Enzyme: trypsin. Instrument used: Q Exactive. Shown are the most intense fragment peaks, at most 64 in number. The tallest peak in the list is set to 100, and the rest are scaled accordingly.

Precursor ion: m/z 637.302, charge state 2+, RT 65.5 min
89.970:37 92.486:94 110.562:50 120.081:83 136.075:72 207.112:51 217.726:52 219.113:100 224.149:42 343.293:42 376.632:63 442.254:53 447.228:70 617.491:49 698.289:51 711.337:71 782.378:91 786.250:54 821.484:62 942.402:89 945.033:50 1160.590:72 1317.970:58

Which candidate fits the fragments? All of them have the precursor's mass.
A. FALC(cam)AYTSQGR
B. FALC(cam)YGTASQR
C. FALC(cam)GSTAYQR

A, FALC(cam)AYTSQGR.

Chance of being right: 99%
Interpreted peaks: y4 = 447.228, y6 = 711.337, y7 = 782.378, y8 = 942.402, b2 = 219.113, Imm-F = 120.081, Imm-Y = 136.075